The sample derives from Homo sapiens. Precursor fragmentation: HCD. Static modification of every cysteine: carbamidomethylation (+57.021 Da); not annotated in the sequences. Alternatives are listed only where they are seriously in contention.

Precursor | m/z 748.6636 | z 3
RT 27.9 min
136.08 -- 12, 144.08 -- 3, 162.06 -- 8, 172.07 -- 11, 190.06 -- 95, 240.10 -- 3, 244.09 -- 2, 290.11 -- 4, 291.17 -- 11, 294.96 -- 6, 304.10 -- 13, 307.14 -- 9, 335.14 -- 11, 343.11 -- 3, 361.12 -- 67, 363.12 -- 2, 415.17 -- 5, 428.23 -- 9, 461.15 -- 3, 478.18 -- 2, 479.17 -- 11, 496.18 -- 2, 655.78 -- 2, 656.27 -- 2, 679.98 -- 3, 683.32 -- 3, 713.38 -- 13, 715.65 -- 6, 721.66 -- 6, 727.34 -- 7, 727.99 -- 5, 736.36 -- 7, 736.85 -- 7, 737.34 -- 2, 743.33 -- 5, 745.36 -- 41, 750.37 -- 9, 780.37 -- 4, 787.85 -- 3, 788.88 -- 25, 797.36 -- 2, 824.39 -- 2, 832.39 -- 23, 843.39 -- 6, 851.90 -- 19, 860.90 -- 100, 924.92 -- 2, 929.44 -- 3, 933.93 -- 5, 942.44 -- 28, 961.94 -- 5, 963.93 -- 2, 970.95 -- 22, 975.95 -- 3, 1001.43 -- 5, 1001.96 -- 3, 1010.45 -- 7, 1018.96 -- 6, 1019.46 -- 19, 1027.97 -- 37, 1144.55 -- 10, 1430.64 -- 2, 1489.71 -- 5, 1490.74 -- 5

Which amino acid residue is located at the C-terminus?
Residue: lysine (K).

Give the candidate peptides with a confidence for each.
[Acetyl]-M[Oxidation]NGYGSSPTFSQTDREHGSK (prob. 99%)

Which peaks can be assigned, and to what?
mz,ion
136.08,imm(Y)
144.08,int. NG-CO
162.06,a1
172.07,int. NG
190.06,b1
240.10,b2-CH4SO
291.17,y3
304.10,b2
335.14,int. NGY
343.11,b3-H2O
361.12,b3
428.23,y4
713.38,y6
736.36,y13-H2O²⁺
736.85,y13-NH3²⁺
745.36,y13²⁺
780.37,y14-NH3²⁺
788.88,y14²⁺
832.39,y15²⁺
851.90,y16-H2O²⁺
860.90,y16²⁺
929.44,y8
933.93,y17-NH3²⁺
942.44,y17²⁺
961.94,y18-H2O²⁺
970.95,y18²⁺
1018.96,y19-H2O²⁺
1019.46,y19-NH3²⁺
1027.97,y19²⁺
1144.55,y10
1489.71,y13

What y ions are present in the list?
y3, y4, y6, y8, y10, y13, y14, y15, y16, y17, y18 and y19.

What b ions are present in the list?
b1, b2 and b3.